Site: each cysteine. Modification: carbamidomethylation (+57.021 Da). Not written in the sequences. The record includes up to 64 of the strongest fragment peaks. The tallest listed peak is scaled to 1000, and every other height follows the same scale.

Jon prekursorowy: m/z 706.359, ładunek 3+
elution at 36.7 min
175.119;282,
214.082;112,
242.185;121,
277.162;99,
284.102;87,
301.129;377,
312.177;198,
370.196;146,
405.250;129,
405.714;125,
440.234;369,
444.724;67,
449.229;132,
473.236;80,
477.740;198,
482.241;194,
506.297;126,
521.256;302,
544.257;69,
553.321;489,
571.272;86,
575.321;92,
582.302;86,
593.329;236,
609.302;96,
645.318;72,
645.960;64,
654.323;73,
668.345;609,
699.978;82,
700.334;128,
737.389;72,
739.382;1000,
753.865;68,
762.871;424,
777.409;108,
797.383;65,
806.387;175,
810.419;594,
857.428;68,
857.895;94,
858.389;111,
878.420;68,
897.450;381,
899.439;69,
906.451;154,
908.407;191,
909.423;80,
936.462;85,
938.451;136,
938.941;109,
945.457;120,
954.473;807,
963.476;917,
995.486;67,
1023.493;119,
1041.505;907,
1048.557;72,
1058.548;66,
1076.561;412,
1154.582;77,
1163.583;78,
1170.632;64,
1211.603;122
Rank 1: KLYTSPSEGLSGSAADIQHR
Estimated confidence: 99%
PTMs: none
Calculated monoisotopic mass: 2116.0549 Da
Explained intensity: 84%
Bonds covered: 17 of 19
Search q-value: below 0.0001
Observed mass: 2116.055 Da
Assignments:
175.119  y1
242.185  b2
277.162  y4^2
312.177  y2
370.196  y6^2
405.250  b3
405.714  y7^2
440.234  y3
444.724  b8-H2O^2
449.229  y8^2
473.236  b9-H2O^2
477.740  y9^2
482.241  b9^2
506.297  b4
521.256  y10^2
553.321  y4
571.272  PSEGLS internal
575.321  b5-H2O
582.302  b11^2
593.329  b5
645.318  b13-H2O^2
654.323  b13^2
668.345  y5
739.382  y6
753.865  y15-H2O^2
762.871  y15^2
777.409  b7
797.383  y16-H2O^2
806.387  y16^2
810.419  y7
897.450  y8
906.451  b8
936.462  y9-H2O
938.451  y18^2
945.457  b9-H2O
954.473  y9
963.476  b9
1023.493  y10-H2O
1041.505  y10
1058.548  b10-H2O
1076.561  b10
1154.582  y11
1163.583  b11
1211.603  y12

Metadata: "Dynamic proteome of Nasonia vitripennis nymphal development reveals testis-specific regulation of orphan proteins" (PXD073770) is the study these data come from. The sample under study is from Nasonia vitripennis. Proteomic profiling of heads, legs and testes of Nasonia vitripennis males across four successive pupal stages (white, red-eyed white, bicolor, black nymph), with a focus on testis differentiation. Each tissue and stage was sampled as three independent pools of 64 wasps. Enzymatic digestion was performed using trypsin. Spectra from Q Exactive HF.